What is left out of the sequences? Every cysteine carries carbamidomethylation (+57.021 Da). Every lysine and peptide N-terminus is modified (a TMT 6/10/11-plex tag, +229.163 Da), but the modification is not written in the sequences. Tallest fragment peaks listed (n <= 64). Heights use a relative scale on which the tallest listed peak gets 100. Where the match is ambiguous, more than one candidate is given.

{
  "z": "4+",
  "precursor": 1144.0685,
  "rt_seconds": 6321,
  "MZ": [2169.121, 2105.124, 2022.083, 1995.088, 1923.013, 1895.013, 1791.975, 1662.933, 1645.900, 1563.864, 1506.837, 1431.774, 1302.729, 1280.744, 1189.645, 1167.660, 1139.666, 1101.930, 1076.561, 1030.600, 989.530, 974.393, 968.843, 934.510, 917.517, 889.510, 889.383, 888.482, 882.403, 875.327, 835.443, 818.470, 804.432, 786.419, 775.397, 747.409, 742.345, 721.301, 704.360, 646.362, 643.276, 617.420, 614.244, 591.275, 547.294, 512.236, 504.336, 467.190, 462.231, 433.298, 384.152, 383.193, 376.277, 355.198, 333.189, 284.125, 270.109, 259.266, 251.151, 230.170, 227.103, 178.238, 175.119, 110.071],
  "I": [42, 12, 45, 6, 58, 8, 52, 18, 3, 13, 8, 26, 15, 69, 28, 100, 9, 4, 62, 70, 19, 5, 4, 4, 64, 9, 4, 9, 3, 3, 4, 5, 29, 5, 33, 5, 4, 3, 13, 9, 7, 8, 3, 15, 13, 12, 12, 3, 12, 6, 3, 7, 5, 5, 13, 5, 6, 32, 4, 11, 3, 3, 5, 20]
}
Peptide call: TTDVTGIIHLPEGVEMVM(ox)PGDNTEM(ox)NVELISTIAIEEGTR 95%
Protein match: Elongation factor Tu (tuf, P33166)
Residues: 337-376
Measured neutral mass: 4572.245 Da
What each peak is: 110.07: Imm-H, 175.12: y1, 227.10: internal-PE, 230.17: intact tag, 251.15: internal-IH, 270.11: internal-PGD, 284.13: internal-PEG, 333.19: y3, 383.19: internal-PEGV, 384.15: internal-PGDN, 462.23: y4, 512.24: internal-PEGVE, 547.29: b3, 591.28: y5, 614.24: internal-PGDNTE, 643.28: internal-PEGVEM, 646.36: b4, 704.36: y6, 747.41: b5, 775.40: y7, 786.42: b6-18, 804.43: b6, 888.48: y8, 917.52: b7, 989.53: y9, 1030.60: b8, 1076.56: y10, 1139.67: a9, 1167.66: b9, 1189.65: y11, 1280.74: b10, 1302.73: y12, 1431.77: y13, 1506.84: b12, 1563.86: b13, 1662.93: b14, 1791.98: b15, 1895.01: a16, 1923.01: b16, 2022.08: b17, 2105.12: b18-64, 2169.12: b18

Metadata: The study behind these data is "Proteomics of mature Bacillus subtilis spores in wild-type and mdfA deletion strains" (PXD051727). The sample originates from Bacillus subtilis PY79. The sample: strain: PY79; material: mature spores; extract: high pH reversed-phase peptide fraction; fraction: 4. The protease here was trypsin. Mass spectrometer: Orbitrap Fusion.